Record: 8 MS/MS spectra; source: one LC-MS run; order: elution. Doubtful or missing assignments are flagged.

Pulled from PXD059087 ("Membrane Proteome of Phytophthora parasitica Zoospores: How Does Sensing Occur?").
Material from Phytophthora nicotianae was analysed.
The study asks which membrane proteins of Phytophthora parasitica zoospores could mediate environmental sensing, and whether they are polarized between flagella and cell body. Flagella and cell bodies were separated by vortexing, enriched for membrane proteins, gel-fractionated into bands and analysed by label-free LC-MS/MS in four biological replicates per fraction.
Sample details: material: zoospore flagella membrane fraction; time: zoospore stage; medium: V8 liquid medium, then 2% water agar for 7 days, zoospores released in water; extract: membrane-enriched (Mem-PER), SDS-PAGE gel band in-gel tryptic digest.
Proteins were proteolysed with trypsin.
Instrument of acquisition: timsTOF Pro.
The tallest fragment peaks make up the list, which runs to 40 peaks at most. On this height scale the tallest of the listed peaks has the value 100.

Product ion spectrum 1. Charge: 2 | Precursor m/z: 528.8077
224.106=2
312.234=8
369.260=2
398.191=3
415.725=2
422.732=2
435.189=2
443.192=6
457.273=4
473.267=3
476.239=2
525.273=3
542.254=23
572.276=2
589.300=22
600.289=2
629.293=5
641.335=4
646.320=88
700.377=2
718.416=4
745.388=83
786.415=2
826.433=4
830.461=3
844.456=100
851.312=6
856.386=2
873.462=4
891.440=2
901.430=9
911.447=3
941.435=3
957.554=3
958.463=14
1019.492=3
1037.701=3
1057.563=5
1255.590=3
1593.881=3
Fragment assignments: 589.300 y6; 646.320 y7; 745.388 y8; 844.456 y9; 422.732 y9^2+; 957.554 y10; 312.234 b3; 572.276 y6-NH3; 629.293 y7-NH3
Plausible peptides:
  VIVVGNGN(+0.98)VGK, probability 0.45
  VIVVGN(+0.98)GNVGK, probability 0.35

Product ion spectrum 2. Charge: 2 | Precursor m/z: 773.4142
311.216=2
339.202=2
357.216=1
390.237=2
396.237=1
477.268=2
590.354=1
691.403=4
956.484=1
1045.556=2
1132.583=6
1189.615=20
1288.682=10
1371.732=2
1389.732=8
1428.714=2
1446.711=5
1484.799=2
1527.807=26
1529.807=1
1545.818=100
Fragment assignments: 390.237 y4; 477.268 y5; 590.354 y6; 691.403 y7; 1045.556 y11; 1132.583 y12; 1189.615 y13; 1288.682 y14; 1389.732 y15; 357.216 b4; 956.484 b11; 1371.732 y15-H2O; 339.202 b4-H2O; 1545.818 p
Plausible peptides:
  VGTVGSD(-18.01)GTVTLSTAAK, probability 0.45
  VGTVGSDGT(-18.01)VTLSTAAK, probability 0.35

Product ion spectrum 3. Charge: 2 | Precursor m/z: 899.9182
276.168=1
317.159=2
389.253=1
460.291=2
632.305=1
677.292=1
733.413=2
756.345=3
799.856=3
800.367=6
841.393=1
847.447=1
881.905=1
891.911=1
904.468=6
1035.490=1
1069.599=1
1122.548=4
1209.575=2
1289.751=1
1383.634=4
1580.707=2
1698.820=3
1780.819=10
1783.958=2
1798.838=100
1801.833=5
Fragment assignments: 276.168 y2; 389.253 y3; 460.291 y4; 733.413 y6; 847.447 y7; 904.468 y8; 1122.548 y10; 1209.575 y11; 1383.634 y12; 756.345 y14^2+; 799.856 y15^2+; 677.292 b7; 1580.707 y15-H2O; 841.393 y16-H2O^2+; 1798.838 p
Plausible peptides:
  VTSGAC(+71.04)SSMGNC(+57.02)LAITR, probability 0.75

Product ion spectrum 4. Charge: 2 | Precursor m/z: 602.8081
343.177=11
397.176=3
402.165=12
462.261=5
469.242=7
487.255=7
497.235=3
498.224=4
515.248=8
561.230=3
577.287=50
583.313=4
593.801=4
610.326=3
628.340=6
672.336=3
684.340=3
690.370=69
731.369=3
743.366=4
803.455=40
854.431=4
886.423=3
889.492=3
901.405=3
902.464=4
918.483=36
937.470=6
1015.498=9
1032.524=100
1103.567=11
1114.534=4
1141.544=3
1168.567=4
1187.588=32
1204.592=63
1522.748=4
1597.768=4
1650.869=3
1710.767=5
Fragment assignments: 462.261 y4; 577.287 y5; 690.370 y6; 803.455 y7; 918.483 y8; 1032.524 y9; 1103.567 y10; 402.165 b4; 515.248 b5; 628.340 b6; 743.366 b7; 1015.498 y9-NH3; 497.235 b5-H2O; 498.224 b5-NH3; 610.326 b6-H2O; 487.255 a5; 593.801 p-H2O^2+
Plausible peptides:
  TANDLIDTVDK, probability 0.99
Elemental formula: C50H85N13O21
Precursor error: +2.8 ppm
Cleavages seen: 7 of 10
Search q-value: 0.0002
Peptide ends: one end was not made by the enzyme

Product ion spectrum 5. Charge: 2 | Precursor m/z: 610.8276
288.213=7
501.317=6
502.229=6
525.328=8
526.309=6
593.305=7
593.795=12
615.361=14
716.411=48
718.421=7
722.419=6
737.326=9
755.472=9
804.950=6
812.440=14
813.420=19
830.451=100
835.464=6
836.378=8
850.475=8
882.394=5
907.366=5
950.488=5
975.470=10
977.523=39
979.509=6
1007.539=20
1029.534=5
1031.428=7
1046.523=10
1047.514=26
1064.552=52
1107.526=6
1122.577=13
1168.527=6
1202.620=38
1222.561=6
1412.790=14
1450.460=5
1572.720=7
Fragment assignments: 501.317 y4; 615.361 y5; 716.411 y6; 830.451 y7; 977.523 y8; 1064.552 y9; 1046.523 b10; 812.440 y7-H2O; 813.420 y7-NH3
Plausible peptides:
  GVSFNTNNVLR, probability 0.99
Elemental formula: C52H85N17O17
Precursor error: +8.0 ppm
Cleavages seen: 7 of 10
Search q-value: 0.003
Peptide ends: one end was not made by the enzyme

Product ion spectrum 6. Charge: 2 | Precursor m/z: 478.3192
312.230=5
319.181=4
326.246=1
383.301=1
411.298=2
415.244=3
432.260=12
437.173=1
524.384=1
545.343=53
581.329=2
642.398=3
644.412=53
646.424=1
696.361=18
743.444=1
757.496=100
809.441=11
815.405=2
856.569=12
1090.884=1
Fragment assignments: 432.260 y4; 545.343 y5; 644.412 y6; 757.496 y7; 856.569 y8; 312.230 b3; 411.298 b4; 524.384 b5; 383.301 a4; 326.246 internal LVL
Plausible peptides:
  VVLVLISGR, probability 0.99
Elemental formula: C44H82N12O11
Precursor error: +1.3 ppm
Cleavages seen: 5 of 8
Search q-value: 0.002

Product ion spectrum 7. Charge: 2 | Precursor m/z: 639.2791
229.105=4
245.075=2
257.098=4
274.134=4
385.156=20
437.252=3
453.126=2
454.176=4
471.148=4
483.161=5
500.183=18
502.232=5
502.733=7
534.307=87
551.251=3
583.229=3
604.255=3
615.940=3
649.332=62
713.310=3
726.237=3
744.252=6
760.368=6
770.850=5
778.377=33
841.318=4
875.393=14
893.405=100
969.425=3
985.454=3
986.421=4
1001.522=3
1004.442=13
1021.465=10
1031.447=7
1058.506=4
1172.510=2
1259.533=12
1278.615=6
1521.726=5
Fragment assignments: 437.252 y3; 534.307 y4; 649.332 y5; 778.377 y6; 893.405 y7; 1021.465 y8; 257.098 b2; 385.156 b3; 500.183 b4; 744.252 b6; 760.368 y6-H2O; 875.393 y7-H2O; 1004.442 y8-NH3; 502.232 y8-H2O^2+; 483.161 b4-NH3; 726.237 b6-H2O; 229.105 a2
Plausible peptides:
  C(+39.99)LQDEDPYVR, probability 0.75

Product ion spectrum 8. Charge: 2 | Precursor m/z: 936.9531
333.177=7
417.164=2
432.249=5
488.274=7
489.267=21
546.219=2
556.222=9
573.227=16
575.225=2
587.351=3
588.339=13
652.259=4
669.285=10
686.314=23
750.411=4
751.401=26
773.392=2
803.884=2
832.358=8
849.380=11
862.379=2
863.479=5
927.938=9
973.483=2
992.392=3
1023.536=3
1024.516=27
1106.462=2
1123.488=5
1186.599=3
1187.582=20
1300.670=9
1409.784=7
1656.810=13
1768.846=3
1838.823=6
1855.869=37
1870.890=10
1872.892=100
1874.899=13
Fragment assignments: 333.177 y3; 432.249 y4; 489.267 y5; 588.339 y6; 751.401 y7; 1024.516 y9; 1187.582 y10; 1300.670 y11; 1656.810 y14; 573.227 b5; 686.314 b6; 849.380 b7; 669.285 b6-NH3; 832.358 b7-NH3; 992.392 b8-NH3; 927.938 p-H2O^2+; 1872.892 p
Plausible peptides:
  DTNNQLYC(+57.02)IYVGVGQ(+0.98)K, probability 0.95
Elemental formula: C81H125N21O28S
Precursor error: +10.3 ppm
Cleavages seen: 9 of 15
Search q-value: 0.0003